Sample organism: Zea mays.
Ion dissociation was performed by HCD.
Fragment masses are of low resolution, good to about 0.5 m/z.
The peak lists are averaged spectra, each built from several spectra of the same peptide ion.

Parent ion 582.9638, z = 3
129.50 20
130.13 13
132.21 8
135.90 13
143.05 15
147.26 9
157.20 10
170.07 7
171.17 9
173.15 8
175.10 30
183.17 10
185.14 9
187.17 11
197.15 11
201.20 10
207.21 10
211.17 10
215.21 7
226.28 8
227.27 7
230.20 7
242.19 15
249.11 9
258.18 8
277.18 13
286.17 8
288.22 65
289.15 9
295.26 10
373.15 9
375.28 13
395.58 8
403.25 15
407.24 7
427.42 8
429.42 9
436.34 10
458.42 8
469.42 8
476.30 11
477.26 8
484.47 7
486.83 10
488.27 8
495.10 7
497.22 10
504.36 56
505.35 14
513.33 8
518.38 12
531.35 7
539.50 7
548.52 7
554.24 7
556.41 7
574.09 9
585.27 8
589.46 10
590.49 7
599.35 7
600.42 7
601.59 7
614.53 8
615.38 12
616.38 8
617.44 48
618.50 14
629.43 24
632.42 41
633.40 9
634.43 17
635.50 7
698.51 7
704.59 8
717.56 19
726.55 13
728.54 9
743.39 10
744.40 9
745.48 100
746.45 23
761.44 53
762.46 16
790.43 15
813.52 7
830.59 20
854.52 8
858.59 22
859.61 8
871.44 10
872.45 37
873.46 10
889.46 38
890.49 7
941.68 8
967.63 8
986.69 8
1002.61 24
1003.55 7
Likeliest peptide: ARFELQLQENDDLR [0.99]
Molecular formula: C74H119N23O26 | Intensity explained: 53% | Bonds covered: 11 of 13
Peak assignments: 745.48 (b6) | 288.22 (y2) | 504.36 (b4) | 761.44 (y6) | 617.44 (b5) | 632.42 (y5) | 889.46 (y7) | 872.45 (y7-NH3) | 175.10 (y1) | 1002.61 (y8) | 746.45 (b6 iso1) | 858.59 (b7) | 762.46 (y6 iso1) | 403.25 (y3) | 505.35 (b4 iso1) | 618.50 (b5 iso1) | 375.28 (b3) | 518.38 (y4) | 615.38 (b10++ or y5-NH3) | 476.30 (a4) | 743.39 (y6-H2O) | 873.46 (y7-NH3 iso1) | 589.46 (a5) | 157.20 (y1-H2O) | 211.17 (b2-NH3) | 633.40 (y5 iso1) | 986.69 (b8) | 859.61 (b7 iso1) | 890.49 (y7 iso1) | 600.42 (b5-NH3) | 599.35 (b5-H2O) | 1003.55 (y8 iso1)